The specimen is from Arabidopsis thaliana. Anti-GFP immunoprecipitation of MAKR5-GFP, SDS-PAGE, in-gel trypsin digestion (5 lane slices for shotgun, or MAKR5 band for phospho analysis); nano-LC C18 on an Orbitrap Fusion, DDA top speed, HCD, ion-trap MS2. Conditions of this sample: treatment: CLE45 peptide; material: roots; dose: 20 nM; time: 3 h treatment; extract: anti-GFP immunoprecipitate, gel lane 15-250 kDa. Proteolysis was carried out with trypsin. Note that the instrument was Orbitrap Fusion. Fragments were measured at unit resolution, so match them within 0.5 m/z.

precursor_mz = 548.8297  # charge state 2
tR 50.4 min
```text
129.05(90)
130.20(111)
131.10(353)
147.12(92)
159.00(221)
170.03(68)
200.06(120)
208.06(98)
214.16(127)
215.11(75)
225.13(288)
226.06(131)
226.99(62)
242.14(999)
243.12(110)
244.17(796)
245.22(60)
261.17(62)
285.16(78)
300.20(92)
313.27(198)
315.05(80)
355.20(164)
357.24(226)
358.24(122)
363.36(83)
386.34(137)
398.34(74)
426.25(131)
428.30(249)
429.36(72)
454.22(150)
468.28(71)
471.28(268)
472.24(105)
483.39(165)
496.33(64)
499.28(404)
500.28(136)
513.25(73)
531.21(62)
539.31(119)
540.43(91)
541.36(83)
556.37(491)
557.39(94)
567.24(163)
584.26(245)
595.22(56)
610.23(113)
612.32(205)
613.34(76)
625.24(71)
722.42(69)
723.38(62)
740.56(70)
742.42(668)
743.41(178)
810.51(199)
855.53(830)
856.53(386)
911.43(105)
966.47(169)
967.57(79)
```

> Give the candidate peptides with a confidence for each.
LQLWGAALPK (confidence 99%)

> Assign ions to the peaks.
* 147.12 = y1
* 244.17 = y2
* 357.24 = y3
* 428.30 = y4
* 499.28 = y5
* 556.37 = y6
* 742.42 = y7
* 855.53 = y8
* 242.14 = b2
* 355.20 = b3
* 740.56 = b7
* 129.05 = y1-H2O
* 539.31 = y6-NH3
* 225.13 = b2-NH3
* 722.42 = b7-H2O
* 214.16 = a2
* 513.25 = a4
* 159.00 = W immonium
* 429.36 = y4 isotope
* 500.28 = y5 isotope
* 557.39 = y6 isotope
* 743.41 = y7 isotope
* 856.53 = y8 isotope

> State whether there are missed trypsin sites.
No.